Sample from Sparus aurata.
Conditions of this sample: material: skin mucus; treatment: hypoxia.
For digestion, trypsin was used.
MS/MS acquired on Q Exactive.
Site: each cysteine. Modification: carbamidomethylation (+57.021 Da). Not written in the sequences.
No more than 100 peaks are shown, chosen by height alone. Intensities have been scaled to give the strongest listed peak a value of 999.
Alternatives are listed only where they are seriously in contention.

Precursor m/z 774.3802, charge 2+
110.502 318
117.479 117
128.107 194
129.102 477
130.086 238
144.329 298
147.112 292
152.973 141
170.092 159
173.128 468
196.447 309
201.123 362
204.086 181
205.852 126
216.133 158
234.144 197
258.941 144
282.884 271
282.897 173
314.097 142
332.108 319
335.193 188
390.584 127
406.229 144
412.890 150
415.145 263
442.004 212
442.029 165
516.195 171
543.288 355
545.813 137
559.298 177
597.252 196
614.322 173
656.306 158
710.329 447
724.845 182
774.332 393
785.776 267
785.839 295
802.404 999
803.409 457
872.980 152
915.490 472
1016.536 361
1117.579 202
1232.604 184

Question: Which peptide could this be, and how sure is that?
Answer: VTDDTTISTAHATSK
Confidence: 0.99
Close rivals: none

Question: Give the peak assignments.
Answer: 129.10 (y1-H2O), 130.09 (y1-NH3), 147.11 (y1), 173.13 (a2), 201.12 (b2), 216.13 (y2-H2O), 234.14 (y2), 314.10 (int TDD-H2O), 332.11 (int TDD), 335.19 (y3), 406.23 (y4), 543.29 (y5), 559.30 (y11^2), 614.32 (y6), 724.85 (y14^2), 802.40 (y8), 803.41 (y8+i), 915.49 (y9), 1016.54 (y10), 1117.58 (y11), 1232.60 (y12)

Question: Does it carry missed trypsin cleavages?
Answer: Missed sites: 0.

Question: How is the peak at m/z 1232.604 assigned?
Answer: The signal at m/z 1232.604 is annotated y12: the last 12 residues (DTTISTAHATSK), charge 1+.

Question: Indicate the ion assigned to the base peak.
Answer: m/z 802.404 is assigned as y8, that is, the last 8 residues (STAHATSK), charge 1+.